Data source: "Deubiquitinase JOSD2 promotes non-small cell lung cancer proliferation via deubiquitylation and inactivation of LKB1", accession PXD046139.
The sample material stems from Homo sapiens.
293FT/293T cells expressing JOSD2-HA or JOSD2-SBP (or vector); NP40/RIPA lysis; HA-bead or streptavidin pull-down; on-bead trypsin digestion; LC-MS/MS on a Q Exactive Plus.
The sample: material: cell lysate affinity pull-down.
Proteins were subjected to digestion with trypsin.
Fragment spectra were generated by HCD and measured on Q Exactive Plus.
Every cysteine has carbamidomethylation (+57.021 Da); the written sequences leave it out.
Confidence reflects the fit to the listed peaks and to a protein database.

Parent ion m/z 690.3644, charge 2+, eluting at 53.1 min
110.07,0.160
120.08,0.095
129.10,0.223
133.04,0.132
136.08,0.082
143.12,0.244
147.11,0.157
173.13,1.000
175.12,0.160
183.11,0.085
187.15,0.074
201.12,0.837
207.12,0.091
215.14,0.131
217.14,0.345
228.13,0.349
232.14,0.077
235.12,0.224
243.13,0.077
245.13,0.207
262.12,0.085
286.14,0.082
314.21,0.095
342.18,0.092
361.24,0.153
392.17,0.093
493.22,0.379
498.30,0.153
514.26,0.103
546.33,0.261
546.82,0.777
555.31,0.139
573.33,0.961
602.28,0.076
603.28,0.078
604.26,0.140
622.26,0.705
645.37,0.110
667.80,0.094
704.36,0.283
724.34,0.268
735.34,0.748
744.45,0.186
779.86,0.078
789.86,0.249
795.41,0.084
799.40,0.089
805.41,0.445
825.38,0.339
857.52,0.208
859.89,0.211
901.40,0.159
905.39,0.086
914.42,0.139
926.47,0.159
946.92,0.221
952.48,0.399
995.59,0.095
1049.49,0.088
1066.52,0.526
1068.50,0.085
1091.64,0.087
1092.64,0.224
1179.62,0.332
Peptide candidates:
* TVINFTMPN[Deamidated]TIK [98%]
Mods: deamidation on N9; Elemental formula: C62H102N14O19S; Matched intensity: 38%; Backbone bonds with an ion: 8 of 11; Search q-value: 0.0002; From protein: Probable ATP-dependent RNA helicase DDX27 (DDX27, Q96GQ7); Position in protein: 503-514; Observed mass: 1378.714 Da
Peak identities: 173.13: a2; 573.33: y5; 201.12: b2; 1066.52: y9; 805.41: y7; 952.48: y8; 1179.62: y10; 704.36: y6; 129.10: y1-H2O; 147.11: y1; 361.24: y3; 555.31: y5-H2O; 314.21: b3; 120.08: immonium F; 1049.49: y9-NH3; 183.11: b2-H2O